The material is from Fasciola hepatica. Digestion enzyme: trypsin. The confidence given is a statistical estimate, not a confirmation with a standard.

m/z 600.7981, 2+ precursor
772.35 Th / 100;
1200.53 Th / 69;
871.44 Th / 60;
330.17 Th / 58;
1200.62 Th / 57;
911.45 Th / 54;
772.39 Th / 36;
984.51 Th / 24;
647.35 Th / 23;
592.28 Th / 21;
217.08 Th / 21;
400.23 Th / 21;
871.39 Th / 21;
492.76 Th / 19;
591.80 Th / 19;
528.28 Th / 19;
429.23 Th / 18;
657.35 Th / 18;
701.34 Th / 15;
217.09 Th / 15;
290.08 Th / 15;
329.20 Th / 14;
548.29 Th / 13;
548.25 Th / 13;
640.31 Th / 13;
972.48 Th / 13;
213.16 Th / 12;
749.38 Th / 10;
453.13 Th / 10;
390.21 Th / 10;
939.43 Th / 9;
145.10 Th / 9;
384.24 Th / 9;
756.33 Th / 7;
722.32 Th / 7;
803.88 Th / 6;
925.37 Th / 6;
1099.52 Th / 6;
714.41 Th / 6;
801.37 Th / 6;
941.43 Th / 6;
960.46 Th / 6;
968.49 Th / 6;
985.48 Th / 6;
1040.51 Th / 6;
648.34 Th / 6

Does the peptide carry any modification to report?
No, there is none to report.

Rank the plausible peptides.
TDLVDEQAGPR (almost certain)

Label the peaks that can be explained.
213.16 [int(LV)], 217.08 [b2], 330.17 [b3], 400.23 [y4], 429.23 [b4], 492.76 [y9++], 528.28 [y5], 592.28 [p-NH3++], 640.31 [y6-NH3], 772.35 [y7], 801.37 [b7], 871.44 [y8], 984.51 [y9], 1099.52 [y10]

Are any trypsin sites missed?
No missed cleavages.

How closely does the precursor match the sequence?
That is an error of +2.8 ppm, since the calculated m/z is 600.7964.

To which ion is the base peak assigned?
For m/z 772.35, the assignment is y7: the last 7 residues (DEQAGPR), charge 1+.